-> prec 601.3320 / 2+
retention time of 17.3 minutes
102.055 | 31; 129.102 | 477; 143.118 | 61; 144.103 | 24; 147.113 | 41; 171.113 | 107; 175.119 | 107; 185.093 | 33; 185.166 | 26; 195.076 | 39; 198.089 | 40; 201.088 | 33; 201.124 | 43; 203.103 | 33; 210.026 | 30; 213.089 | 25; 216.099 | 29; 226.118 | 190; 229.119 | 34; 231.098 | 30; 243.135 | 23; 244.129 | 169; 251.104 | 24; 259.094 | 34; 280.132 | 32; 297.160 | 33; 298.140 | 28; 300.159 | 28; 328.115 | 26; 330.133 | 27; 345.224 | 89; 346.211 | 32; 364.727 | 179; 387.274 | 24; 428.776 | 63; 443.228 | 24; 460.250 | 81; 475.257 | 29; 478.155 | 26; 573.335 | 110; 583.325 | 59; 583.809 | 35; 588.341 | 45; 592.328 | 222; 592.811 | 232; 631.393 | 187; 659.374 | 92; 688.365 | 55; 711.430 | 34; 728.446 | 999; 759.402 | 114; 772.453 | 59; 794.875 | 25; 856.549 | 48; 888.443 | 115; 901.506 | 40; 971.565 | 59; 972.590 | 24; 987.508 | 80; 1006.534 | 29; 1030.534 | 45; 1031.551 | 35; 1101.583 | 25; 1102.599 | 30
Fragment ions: 175.12: y1 | 387.27: y3 | 631.39: y5 | 728.45: y6 | 364.73: y6++ | 856.55: y7 | 428.78: y7++ | 971.57: y8 | 231.10: b2 | 213.09: b2-H2O | 328.12: b3-H2O | 102.06: a1 | 203.10: a2 | 592.33: precursor-H2O++ | 244.13: internal DK
Candidate: ETDKPPFVIR
Match probability: 99%
Also possible: nothing close
Modifications: none | Calculated monoisotopic mass: 1200.6503 Da | Precursor error: -0.7 ppm | Bond coverage: 6 of 9 | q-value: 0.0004 | From protein: Spermatogenesis-associated protein 6 (SPATA6, Q9NWH7) | Protein positions: 250-259 | Residues the ladder does not order: E1-T2, P6-F7, V8-I9

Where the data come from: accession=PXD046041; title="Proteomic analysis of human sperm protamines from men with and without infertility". Sample organism: Homo sapiens. Sample conditions: material: sperm; extract: acid-extracted protamines, gel bands of protamine 1 and 2. Proteins were digested with trypsin. Measured on Orbitrap Fusion Lumos.